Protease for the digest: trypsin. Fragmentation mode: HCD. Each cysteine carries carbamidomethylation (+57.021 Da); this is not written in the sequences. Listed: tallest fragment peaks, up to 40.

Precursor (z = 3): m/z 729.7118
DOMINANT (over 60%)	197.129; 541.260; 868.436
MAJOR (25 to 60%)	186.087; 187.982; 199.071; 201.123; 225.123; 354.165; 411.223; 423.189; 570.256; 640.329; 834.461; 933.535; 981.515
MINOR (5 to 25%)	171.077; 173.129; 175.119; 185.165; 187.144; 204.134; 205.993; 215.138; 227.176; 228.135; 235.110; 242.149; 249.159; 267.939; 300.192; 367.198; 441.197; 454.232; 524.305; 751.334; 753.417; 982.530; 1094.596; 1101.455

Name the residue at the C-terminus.
The residue is lysine (K).

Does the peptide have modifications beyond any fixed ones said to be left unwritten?
Yes (cyclisation to pyroglutamate on the N-terminus).

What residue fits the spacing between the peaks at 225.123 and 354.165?
They sit 129.042 apart, and that matches glutamate (E) (residue mass 129.043).

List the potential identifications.
[Gln->pyro-Glu]-QLESFYIQTLLDIVSSYGK
Chance of being right: 99%
Close rivals: none found

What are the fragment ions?
187.144,int. TL-CO
197.129,a2
204.134,y2
215.138,int. TL
225.123,b2
227.176,int. LL
235.110,int. SF
242.149,int. IQ
300.192,int. IVS
354.165,b3
367.198,y3
423.189,b4-H2O
441.197,b4
454.232,y4
541.260,y5
570.256,b5-H2O
640.329,y6
751.334,b6
753.417,y7
868.436,y8
981.515,y9
1094.596,y10

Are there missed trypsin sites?
No, none.

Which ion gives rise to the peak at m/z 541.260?
The signal at m/z 541.260 corresponds to y5, namely the last 5 residues (SSYGK), charge 1+.

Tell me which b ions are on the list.
b2, b3, b4 and b6.

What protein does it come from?
Beta-hexosaminidase subunit alpha (HEXA, P06865), residues 350 to 368.